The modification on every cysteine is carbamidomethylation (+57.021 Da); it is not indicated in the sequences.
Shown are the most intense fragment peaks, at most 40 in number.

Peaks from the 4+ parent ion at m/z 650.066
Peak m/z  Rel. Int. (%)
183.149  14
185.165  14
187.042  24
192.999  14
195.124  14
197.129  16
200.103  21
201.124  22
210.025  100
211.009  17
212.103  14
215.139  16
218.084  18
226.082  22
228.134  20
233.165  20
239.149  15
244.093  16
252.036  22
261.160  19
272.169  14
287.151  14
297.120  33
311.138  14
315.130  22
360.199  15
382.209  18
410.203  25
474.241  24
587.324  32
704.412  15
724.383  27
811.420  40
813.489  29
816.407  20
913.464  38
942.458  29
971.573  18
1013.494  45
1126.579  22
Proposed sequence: ENALVQMADATQAQLAMSHLNGQR - about even; else ENALVQMADGNQAQLAMSHLNGQR via the M+1 peak - about even
Different peptides fit this precursor.
Precursor neutral mass: 2596.235 Da
Annotated peaks (top candidate):
| m/z | ion |
|---|---|
| 226.082 | b2-18 |
| 244.093 | b2 |
| 297.120 | b3-18 |
| 315.130 | b3 |
| 360.199 | y3 |
| 410.203 | b4-18 |
| 474.241 | y4 |
| 587.324 | y5 |
| 724.383 | y6 |
| 811.420 | y7 |
| 942.458 | y8 |
| 1013.494 | y9 |
| 1126.579 | y10 |

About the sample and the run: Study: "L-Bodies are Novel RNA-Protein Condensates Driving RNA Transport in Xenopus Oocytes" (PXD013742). Species of origin: Xenopus laevis. The study isolates L-bodies, RNA-protein condensates involved in RNA localization in Xenopus oocytes, and characterizes their proteome. Cross-linked stage II oocyte lysate was separated by size-exclusion chromatography, and void-volume fraction pools were immunoprecipitated with antibodies against an hnRNP protein or Staufen, or with control IgG, for LC-MS/MS. The sample: material: oocyte lysate, cross-linked, size-exclusion void-volume fractions; time: stage II oocyte. The protein sample was treated with trypsin for digestion. Data acquired on Q Exactive.